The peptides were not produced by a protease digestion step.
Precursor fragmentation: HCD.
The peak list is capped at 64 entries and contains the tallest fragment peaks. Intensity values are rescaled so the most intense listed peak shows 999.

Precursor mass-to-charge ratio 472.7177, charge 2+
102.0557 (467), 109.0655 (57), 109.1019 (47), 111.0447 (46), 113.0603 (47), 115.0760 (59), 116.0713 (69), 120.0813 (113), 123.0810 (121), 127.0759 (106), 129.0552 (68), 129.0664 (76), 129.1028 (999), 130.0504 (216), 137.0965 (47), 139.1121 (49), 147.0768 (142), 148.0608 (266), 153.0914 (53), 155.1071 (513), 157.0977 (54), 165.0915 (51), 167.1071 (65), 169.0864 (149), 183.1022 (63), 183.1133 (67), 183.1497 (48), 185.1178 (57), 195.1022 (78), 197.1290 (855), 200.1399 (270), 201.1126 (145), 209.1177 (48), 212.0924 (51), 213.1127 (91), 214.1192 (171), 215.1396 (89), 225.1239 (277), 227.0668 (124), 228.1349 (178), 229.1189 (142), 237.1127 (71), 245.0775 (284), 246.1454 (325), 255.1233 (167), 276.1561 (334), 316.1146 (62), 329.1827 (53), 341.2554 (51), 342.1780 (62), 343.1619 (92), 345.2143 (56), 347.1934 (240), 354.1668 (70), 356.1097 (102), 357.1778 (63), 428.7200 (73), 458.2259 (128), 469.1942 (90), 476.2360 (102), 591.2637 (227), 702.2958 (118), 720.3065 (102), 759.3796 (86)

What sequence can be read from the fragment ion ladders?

The precursor has m/z 472.7177 and charge 2+, which gives a neutral mass of 943.421 Da.

y series (read from the C-terminus; start 19.018, water plus a proton):
y1 148.0608: +129.0430 = E
y2 276.1561: +128.0953 = K
y3 347.1934: +71.0373 = A
y4 476.2360: +129.0426 = E
y5 591.2637: +115.0277 = D
y6 720.3065: +129.0428 = E
From: last y ion; to: whole peptide (MH+); difference: 224.12 = an unread stretch

b ladder (N-terminus first), start = proton (1.007):
b? 225.1239: +224.1166 = an unread stretch
b? 354.1668: +129.0429 = E
b? 469.1942: +115.0274 = D

Together the steps give {224.1166}EDEAKE, with each open stretch written as its mass.

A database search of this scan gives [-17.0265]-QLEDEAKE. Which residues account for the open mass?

[-17.0265]-QL weighs 224.116, for the gap of 224.1166.
Peptide mass: 943.413 Da (calculated).

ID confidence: almost certain, 99%
Identified fragments:
E immonium: 102.0557
y1-H2O+: 130.0504
y1+: 148.0608
a2+: 197.1290
b2+: 225.1239
y2+: 276.1561
internal DEA: 316.1146
y3-H2O+: 329.1827
y3+: 347.1934
b3+: 354.1668
y4-H2O+: 458.2259
b4+: 469.1942
y4+: 476.2360
y5+: 591.2637
y6-H2O+: 702.2958
y6+: 720.3065